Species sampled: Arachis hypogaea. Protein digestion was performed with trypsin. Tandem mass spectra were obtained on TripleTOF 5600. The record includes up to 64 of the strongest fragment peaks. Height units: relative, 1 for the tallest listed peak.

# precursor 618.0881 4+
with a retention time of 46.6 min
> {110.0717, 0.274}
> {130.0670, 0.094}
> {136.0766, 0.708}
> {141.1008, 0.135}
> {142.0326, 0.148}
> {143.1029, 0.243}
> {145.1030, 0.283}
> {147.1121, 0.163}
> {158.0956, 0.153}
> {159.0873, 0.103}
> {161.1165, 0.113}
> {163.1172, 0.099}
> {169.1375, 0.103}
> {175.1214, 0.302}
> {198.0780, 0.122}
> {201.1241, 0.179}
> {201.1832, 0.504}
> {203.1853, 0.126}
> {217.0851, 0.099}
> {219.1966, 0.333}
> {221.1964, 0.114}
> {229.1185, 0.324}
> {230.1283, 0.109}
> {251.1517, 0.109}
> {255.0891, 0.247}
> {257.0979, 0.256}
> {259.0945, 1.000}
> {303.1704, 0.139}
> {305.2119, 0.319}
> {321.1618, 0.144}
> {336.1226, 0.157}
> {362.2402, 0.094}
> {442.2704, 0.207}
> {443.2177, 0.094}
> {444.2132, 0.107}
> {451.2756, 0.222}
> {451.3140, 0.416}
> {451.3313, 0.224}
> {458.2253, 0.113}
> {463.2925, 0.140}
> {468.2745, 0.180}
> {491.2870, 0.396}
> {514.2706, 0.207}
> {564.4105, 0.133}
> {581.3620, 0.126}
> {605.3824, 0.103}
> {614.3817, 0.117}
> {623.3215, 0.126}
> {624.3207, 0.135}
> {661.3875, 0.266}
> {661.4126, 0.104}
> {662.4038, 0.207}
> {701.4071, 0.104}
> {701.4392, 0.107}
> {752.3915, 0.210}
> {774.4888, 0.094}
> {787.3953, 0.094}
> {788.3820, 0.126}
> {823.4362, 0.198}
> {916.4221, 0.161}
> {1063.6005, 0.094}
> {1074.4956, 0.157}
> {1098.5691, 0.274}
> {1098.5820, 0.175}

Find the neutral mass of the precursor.
It is 2468.323 Da, since (m/z − 1.00728) × 4 gives that value.

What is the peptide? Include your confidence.
[+304.2054]-HYFAFGALVSEELSYK[+304.2054], probability 0.99

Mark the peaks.
imm(H) = 110.0717, imm(Y) = 136.0766, b2++ = 303.1704, intact tag = 305.2119, b1+ = 442.2704, y1+ = 451.3140, b6++ = 514.2706, y2+ = 614.3817, y3+ = 701.4071, b3+ = 752.3915, b4+ = 823.4362, b7+ = 1098.5691

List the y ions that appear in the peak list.
y1, y2 and y3.